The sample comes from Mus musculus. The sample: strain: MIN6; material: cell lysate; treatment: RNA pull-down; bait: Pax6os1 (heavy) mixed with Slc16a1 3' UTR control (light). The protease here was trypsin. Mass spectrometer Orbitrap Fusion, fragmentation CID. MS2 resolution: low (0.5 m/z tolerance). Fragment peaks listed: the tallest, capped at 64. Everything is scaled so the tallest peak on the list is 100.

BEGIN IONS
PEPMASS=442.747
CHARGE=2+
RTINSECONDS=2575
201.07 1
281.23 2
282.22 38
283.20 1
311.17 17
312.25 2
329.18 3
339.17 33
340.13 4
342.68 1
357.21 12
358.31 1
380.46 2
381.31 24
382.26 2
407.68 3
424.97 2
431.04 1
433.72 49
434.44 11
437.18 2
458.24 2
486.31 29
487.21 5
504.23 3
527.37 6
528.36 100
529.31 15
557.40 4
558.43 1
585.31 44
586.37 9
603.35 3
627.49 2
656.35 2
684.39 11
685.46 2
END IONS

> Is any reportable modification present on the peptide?
Yes. Modification(s): a heavy SILAC label on R8.

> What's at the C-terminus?
R, that is, arginine.

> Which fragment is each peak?
282.22: y2, 381.31: y3, 528.36: y4, 684.39: y6, 357.21: b4, 504.23: b5, 603.35: b6, 339.17: b4-H2O, 486.31: b5-H2O, 585.31: b6-H2O, 329.18: a4, 433.72: precursor-H2O++, 358.31: b4 isotope, 382.26: y3 isotope, 487.21: b5-H2O isotope, 529.31: y4 isotope, 586.37: b6-H2O isotope, 685.46: y6 isotope

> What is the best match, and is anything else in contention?
  EAGVFVPR[Label:13C(6)15N(4)] (confidence 99%)

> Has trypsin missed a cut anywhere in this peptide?
None present.